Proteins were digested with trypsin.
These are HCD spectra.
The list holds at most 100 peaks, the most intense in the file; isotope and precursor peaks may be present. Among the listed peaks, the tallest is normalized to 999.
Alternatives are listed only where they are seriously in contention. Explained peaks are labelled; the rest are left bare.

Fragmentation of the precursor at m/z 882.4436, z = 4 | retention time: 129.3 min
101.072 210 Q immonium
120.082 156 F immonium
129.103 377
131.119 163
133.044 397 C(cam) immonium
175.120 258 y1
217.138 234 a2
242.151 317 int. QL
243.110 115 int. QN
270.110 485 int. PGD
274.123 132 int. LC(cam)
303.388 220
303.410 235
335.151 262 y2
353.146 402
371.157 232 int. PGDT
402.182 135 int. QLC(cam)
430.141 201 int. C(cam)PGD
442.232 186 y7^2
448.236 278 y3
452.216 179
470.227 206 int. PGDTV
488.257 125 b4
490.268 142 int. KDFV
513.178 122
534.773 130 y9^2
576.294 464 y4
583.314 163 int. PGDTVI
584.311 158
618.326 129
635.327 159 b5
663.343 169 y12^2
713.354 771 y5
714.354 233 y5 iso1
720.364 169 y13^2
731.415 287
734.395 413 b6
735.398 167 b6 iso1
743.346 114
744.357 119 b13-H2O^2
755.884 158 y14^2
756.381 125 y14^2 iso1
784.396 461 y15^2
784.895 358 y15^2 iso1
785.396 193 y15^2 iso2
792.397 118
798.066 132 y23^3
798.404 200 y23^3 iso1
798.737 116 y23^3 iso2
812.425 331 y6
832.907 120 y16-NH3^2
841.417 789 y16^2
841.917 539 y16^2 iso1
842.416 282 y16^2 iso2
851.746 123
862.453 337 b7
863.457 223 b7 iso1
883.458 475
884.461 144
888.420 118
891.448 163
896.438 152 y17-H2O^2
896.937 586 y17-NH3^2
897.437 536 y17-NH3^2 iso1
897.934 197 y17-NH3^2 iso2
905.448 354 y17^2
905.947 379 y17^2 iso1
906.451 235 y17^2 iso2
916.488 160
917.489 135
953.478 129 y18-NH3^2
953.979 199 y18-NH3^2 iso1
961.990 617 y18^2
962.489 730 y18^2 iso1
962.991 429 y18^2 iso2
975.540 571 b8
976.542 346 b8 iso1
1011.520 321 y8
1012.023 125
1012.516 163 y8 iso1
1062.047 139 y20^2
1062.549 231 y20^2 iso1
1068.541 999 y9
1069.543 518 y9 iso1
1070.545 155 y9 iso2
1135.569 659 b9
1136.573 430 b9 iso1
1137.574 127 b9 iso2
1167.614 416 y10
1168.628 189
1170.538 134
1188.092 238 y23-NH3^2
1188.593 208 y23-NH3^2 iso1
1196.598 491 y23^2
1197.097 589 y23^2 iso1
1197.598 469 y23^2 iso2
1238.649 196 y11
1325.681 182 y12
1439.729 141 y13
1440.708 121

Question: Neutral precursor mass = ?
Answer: 3525.745 Da; that is (m/z − 1.00728) times 4.

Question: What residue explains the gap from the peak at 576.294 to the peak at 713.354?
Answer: A residue mass of 137.059, that of histidine (H), matches the observed gap of 137.060.

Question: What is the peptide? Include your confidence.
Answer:
  MLKDFVQLC(cam)PGDTVIQNGANSAVGQAVHQLC(cam)R (confident)

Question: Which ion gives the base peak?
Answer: That's y9 at m/z 1068.541, in other words the last 9 residues (GQAVHQLCR), charge 1+.